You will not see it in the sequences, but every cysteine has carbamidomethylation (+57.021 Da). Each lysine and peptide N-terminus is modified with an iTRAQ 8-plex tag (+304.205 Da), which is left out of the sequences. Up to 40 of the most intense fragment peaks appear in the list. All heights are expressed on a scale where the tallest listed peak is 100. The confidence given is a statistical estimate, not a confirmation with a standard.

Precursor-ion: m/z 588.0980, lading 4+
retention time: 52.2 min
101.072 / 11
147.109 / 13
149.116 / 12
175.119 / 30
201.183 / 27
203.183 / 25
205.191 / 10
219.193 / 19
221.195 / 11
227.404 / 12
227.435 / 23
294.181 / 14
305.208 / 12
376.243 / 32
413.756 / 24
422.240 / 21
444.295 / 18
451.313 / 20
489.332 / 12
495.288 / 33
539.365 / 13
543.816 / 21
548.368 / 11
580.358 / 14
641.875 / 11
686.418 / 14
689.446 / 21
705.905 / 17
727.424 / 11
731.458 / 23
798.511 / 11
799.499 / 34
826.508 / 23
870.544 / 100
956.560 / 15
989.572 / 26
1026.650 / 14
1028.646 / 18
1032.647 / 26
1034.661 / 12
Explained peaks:
ion	m/z
y1 +K	451.313
y2 +E	580.358
y3 +F	727.424
b4	689.446
b5 +H	826.508
b5++	413.756
b6 +Y	989.572
b6++	495.288
b7++ +P	543.816
b9++ +PV	641.875
b10++ +Q	705.905
a5	798.511
int. PPV	294.181
int. PPVQ	422.240
imm. Q	101.072
Likeliest peptide: TLVAHYPPVQVLFEK
P(correct): 99%
Elemental formula: C98[13C]14H177N25[15N]2O27 | Mass error: -3.8 ppm | Bonds covered: 9 of 14 | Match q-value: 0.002
Further peaks fit a co-eluting peptide: ALLEVLGR [z=2] - y1 175.119, y4 444.295, b2 489.332, y6 686.418, b4 731.458, y7 799.499

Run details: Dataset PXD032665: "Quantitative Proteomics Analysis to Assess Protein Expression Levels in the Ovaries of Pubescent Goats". The material is from Capra hircus. Sample conditions: strain: Anhui white goat; material: ovary; itraq mix: prepubertal and pubertal ovaries. Digested with trypsin. Run on Q Exactive HF.